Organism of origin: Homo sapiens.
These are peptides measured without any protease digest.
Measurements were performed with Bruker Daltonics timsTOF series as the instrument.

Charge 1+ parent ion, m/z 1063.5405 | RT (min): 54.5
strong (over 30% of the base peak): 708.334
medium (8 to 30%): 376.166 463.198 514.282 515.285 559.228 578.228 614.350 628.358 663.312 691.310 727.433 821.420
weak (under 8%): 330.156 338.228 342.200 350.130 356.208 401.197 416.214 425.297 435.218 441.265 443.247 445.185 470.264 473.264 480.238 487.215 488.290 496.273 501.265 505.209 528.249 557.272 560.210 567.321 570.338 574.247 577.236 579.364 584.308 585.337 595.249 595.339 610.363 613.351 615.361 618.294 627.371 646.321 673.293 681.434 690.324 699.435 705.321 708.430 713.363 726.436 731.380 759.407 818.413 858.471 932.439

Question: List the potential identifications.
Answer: EIIPMFSNL
Probability: 0.99

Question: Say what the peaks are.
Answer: 480.24 is y4+ | 708.33 is y6+ | 821.42 is y7+ | 356.21 is b3+ | 584.31 is b5+ | 731.38 is b6+ | 818.41 is b7+ | 932.44 is b8+ | 463.20 is y4-NH3+ | 690.32 is y6-H2O+ | 691.31 is y6-NH3+ | 713.36 is b6-H2O+ | 376.17 is int PMF | 577.24 is int PMFSN